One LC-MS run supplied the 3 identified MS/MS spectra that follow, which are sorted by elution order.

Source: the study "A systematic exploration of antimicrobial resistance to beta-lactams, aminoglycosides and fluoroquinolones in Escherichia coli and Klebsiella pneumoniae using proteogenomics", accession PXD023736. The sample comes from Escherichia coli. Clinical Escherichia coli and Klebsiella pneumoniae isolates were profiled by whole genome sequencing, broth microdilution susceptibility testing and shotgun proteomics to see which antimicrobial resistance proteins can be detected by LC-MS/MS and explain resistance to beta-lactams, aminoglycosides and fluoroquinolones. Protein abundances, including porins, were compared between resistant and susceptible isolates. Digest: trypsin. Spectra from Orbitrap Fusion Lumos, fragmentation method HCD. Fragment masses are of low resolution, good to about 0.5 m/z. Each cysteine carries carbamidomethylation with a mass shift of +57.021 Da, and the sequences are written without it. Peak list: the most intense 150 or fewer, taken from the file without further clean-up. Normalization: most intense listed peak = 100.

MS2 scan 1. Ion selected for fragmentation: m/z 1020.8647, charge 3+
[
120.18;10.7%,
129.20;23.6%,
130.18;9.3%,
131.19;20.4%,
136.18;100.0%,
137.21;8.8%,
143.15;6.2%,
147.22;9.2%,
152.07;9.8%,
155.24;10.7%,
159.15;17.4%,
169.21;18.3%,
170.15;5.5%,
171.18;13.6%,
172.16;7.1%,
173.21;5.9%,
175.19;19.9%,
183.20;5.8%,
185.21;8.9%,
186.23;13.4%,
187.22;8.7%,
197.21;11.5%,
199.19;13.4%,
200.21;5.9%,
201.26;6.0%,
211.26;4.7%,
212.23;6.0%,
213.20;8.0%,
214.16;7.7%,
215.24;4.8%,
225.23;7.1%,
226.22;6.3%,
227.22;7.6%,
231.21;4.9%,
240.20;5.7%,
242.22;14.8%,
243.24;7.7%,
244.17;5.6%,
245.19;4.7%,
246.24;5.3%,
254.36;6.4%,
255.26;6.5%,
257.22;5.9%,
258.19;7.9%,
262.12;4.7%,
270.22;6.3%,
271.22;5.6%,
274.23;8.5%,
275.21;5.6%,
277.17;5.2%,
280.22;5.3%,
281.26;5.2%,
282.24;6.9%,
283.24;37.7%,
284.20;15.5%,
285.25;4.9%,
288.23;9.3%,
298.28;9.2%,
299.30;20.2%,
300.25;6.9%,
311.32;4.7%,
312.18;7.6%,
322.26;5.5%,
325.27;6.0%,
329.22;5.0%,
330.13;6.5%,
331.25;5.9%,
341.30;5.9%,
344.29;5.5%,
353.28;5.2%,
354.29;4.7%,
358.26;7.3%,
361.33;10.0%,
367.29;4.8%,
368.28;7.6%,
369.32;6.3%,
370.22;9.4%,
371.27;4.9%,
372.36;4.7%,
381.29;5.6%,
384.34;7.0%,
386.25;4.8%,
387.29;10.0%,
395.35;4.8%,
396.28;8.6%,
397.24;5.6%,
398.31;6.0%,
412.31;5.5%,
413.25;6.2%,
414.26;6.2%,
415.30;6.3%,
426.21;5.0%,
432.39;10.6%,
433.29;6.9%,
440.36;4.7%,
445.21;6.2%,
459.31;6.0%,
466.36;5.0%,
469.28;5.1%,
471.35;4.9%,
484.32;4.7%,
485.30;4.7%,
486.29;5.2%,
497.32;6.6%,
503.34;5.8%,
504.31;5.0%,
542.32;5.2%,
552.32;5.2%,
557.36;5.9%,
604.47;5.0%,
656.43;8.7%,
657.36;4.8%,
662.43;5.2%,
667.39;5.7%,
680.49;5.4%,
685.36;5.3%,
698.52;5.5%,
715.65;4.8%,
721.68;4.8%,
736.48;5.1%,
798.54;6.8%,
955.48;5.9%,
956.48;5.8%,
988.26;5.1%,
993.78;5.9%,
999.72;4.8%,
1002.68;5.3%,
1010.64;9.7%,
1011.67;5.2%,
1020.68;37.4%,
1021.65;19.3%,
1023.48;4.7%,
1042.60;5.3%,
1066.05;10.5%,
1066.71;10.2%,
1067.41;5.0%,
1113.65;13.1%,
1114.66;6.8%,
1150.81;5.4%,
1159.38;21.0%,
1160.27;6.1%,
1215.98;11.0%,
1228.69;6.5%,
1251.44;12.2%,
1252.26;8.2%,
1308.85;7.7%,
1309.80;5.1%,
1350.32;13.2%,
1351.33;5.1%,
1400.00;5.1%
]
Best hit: TPVM(+15.99)DALWANRPHTLIDASGLEVGLPDR
Probability correct: 90%
PTMs: oxidation on M4
Share of listed intensity explained: 16%
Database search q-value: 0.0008
Taxon: Escherichia coli
Residues whose order the peaks leave open: T1-P2, A9-I16, G20-E22, V23-L25, P26-D27
Assigned peaks:
175.19	y1 +R
387.29	y3 +PD
656.43	y6 +VGL
955.48	y9 +GLE
1042.60	y10 +S
1113.65	y11 +A
1228.69	y12 +D
1066.05	y20^2+
1159.38	y21^2+ +W
1215.98	y22^2+ +L
1251.44	y23^2+ +A
199.19	b2 +TP
298.28	b3 +V
445.21	b4 +M(+15.99)
370.22	y3-NH3
171.18	a2
159.15	immonium W
657.36	y6 13C
1114.66	y11 13C

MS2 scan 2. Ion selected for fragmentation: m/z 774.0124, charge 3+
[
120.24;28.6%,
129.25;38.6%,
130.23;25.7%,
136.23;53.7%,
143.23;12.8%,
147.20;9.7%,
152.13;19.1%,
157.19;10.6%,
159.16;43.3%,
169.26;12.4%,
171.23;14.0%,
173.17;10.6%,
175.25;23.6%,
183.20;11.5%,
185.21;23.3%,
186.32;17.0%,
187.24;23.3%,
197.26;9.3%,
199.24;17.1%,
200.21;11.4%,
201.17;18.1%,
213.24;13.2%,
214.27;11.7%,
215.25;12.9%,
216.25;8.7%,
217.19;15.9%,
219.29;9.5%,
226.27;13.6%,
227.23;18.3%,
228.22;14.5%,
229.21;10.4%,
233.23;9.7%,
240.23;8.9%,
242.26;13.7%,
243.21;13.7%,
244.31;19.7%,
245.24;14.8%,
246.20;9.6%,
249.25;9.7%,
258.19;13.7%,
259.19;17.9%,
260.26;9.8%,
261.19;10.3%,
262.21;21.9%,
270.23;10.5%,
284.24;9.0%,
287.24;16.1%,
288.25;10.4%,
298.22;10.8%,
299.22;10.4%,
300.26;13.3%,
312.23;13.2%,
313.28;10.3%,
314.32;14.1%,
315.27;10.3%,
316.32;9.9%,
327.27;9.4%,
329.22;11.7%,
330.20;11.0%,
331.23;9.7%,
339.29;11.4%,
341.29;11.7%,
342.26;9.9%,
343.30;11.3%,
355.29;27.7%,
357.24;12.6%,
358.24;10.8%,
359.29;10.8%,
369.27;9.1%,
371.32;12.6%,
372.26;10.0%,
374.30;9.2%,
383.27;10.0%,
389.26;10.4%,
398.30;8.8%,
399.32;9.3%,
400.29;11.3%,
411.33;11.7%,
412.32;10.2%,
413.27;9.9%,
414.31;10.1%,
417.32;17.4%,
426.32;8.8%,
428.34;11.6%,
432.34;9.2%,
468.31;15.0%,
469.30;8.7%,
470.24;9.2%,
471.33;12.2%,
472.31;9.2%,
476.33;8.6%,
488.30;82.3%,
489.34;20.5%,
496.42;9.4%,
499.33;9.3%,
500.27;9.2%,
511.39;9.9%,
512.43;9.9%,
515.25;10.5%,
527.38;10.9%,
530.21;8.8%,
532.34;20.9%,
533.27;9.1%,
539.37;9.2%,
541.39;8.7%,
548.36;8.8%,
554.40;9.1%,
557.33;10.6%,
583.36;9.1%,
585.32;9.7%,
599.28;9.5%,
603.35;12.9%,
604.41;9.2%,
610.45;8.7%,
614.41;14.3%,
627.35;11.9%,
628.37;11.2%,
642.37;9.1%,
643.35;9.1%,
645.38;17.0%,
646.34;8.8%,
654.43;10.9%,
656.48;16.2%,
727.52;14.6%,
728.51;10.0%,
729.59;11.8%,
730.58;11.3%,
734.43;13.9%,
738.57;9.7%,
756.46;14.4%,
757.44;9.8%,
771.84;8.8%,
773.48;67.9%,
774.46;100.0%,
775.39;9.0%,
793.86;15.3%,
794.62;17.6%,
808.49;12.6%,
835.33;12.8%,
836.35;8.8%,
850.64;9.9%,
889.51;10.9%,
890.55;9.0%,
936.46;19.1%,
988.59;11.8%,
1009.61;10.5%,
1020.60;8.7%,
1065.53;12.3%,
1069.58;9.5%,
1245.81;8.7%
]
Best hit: GLGEMNPEQLWETTMDPESR
Probability correct: 99%
PTMs: none
Share of listed intensity explained: 15%
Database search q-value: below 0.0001
Taxon: Escherichia coli
Residues whose order the peaks leave open: G1-L2, G3-E4, M5-L10, T14-M15, D16-E18
Assigned peaks:
175.25	y1 +R
262.21	y2 +S
603.35	y5 +DPE
835.33	y7 +TM
936.46	y8 +T
1065.53	y9 +E
171.23	b2 +GL
357.24	b4 +GE
1069.58	b10
157.19	y1-H2O
470.24	b5-H2O or y4-H2O
488.30	y4 or b5
585.32	b6-NH3 or y5-H2O
734.43	y6 or b13-H2O^2+
159.16	immonium W
836.35	y7 13C

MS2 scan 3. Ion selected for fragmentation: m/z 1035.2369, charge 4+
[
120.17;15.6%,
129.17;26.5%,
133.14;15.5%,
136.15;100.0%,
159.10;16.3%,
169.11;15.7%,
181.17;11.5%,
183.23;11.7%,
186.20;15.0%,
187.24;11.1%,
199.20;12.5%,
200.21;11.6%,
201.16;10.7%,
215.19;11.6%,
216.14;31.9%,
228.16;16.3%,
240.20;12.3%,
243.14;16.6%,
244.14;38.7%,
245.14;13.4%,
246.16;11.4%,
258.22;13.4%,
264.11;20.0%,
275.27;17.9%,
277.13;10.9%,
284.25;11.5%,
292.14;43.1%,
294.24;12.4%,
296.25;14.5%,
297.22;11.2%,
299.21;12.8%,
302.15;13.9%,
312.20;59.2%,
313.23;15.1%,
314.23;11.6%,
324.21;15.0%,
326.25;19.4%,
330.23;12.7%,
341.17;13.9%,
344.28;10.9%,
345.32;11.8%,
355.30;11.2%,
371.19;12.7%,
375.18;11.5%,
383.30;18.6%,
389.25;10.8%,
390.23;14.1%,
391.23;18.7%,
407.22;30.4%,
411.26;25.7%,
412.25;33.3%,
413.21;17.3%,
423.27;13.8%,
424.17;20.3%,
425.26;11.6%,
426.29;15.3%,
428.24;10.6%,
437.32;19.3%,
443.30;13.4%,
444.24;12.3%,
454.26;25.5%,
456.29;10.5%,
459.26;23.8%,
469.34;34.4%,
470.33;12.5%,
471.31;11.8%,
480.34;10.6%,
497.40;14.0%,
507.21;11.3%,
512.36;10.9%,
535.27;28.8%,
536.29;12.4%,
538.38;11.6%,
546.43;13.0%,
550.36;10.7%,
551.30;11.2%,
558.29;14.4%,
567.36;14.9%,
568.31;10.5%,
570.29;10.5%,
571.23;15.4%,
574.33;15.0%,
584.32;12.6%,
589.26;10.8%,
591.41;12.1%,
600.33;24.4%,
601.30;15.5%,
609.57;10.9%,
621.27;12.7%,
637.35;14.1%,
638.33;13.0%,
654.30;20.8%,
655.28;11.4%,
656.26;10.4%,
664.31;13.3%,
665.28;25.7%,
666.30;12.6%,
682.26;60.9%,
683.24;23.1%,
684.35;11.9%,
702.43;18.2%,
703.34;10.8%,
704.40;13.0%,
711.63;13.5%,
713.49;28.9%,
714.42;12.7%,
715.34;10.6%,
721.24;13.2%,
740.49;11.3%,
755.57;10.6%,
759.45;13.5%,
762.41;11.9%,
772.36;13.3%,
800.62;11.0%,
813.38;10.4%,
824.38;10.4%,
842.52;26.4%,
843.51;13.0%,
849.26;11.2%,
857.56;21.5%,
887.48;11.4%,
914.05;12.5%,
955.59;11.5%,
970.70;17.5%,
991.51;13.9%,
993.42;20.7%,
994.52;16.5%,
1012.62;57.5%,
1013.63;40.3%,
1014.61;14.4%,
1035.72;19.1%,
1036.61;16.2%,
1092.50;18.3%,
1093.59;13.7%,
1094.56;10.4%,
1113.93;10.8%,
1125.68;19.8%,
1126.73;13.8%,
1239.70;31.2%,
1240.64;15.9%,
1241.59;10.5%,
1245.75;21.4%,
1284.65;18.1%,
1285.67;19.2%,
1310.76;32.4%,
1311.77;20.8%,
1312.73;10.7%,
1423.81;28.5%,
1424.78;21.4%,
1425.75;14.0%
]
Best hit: CMDQFPVDVYQGGAGTSVNMNTNEVLANIGLELMGHQK
Probability correct: 99%
PTMs: only the fixed ones
Share of listed intensity explained: 39%
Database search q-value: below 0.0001
Taxon: Escherichia coli
Residues whose order the peaks leave open: C1-M2, P6-D8, Y10-A14, G15-V25, Q37-K38
Assigned peaks:
275.27	y2 +QK
412.25	y3 +H
469.34	y4 +G
600.33	y5 +M
713.49	y6 +L
842.52	y7 +E
955.59	y8 +L
1012.62	y9 +G
1125.68	y10 +I
1239.70	y11 +N
1310.76	y12 +A
1423.81	y13 +L
1285.67	y24^2+
292.14	b2 +CM
407.22	b3 +D
535.27	b4 +Q
682.26	b5 +F
993.42	b8 +PVD
1092.50	b9 +V
129.17	y1-H2O
258.22	y2-NH3
664.31	b5-H2O
665.28	b5-NH3
133.14	a1
264.11	a2
120.17	immonium F
136.15	immonium Y
470.33	y4 13C
536.29	b4 13C
666.30	b5-NH3 13C
683.24	b5 13C
714.42	y6 13C
843.51	y7 13C
994.52	b8 13C
1013.63	y9 13C
1093.59	b9 13C
1126.73	y10 13C
1240.64	y11 13C
1311.77	y12 13C
1424.78	y13 13C